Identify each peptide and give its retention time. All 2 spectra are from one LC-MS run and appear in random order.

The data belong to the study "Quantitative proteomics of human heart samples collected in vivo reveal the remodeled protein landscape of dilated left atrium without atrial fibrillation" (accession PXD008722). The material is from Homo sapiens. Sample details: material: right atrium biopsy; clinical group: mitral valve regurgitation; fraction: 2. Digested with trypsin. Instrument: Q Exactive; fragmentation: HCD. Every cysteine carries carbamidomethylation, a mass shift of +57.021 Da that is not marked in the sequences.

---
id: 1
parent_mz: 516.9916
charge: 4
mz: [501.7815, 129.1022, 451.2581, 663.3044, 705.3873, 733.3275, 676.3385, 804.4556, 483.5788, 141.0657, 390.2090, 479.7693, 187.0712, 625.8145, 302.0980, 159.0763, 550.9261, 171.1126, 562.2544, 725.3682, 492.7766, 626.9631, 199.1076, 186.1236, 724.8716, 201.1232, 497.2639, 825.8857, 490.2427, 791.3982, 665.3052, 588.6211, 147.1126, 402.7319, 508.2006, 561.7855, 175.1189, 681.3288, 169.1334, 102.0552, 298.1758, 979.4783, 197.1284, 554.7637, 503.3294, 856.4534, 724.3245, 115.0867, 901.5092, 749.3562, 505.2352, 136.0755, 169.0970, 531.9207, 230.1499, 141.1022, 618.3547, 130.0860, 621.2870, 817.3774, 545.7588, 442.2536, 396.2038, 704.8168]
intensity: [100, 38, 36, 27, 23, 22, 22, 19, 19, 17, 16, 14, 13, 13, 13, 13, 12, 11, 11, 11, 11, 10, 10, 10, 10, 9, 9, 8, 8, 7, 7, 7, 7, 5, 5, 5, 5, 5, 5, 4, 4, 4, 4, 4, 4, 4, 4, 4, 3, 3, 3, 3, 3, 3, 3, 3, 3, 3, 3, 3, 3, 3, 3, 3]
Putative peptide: ADDLGKGGNEESTKTGN[+0.9840]AGSR
Assignment confidence: 0.99
Peak annotations: y7+ = 663.3044, y15++ = 733.3275, y4+ = 390.2090, b2+ = 187.0712, b3+ = 302.0980, a2+ = 159.0763, y17+++ = 550.9261, y6+ = 562.2544, y19+++ = 626.9631, y17++ = 825.8857, y10++ = 490.2427, y8+ = 791.3982, y20+++ = 665.3052, y18+++ = 588.6211, y1+ = 175.1189, E immonium = 102.0552, y10+ = 979.4783, y11++ = 554.7637, y15-H2O++ = 724.3245, y5+ = 505.2352, y16+++ = 531.9207, y17-NH3++ = 817.3774, y11-H2O++ = 545.7588, y8++ = 396.2038, y14++ = 704.8168
Eluted at 9.7 min

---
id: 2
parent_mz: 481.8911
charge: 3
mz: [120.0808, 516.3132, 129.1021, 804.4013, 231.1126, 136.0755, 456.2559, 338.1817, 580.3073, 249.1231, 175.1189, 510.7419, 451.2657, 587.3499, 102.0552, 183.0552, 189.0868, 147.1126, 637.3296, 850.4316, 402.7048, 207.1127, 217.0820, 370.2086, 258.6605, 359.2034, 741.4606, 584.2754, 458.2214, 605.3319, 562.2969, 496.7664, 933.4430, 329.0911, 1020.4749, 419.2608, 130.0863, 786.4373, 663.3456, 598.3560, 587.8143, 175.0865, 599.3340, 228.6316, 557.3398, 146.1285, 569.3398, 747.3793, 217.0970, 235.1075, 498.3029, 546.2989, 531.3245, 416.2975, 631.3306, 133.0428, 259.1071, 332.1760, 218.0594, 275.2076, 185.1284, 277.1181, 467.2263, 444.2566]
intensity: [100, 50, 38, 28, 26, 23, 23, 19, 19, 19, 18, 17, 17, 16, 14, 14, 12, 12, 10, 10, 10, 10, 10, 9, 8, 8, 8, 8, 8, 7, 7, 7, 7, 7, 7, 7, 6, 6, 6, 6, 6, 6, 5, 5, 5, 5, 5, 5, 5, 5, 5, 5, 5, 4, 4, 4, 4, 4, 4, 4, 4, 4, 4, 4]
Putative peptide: EFFSEGCAPGSKK
Assignment confidence: 0.99
Peak annotations: F immonium = 120.0808, y5+ = 516.3132, y1-H2O+ = 129.1021, y8+ = 804.4013, a2+ = 249.1231, y10++ = 510.7419, y6+ = 587.3499, a1+ = 102.0552, int. SE-CO = 189.0868, y1+ = 147.1126, y8++ = 402.7048, int. FS-CO = 207.1127, int. SE = 217.0820, int. PGSK = 370.2086, y5++ = 258.6605, y11++ = 584.2754, y9-H2O++ = 458.2214, y9+ = 933.4430, y10+ = 1020.4749, y4+ = 419.2608, y1-NH3+ = 130.0863, y6-H2O+ = 569.3398, y7+ = 747.3793, int. FS-H2O = 217.0970, int. FS = 235.1075, y5-H2O+ = 498.3029, C(cam) immonium = 133.0428, b2-H2O+ = 259.1071, int. GC = 218.0594, y2+ = 275.2076, b2+ = 277.1181, y9++ = 467.2263
Eluted at 22.7 min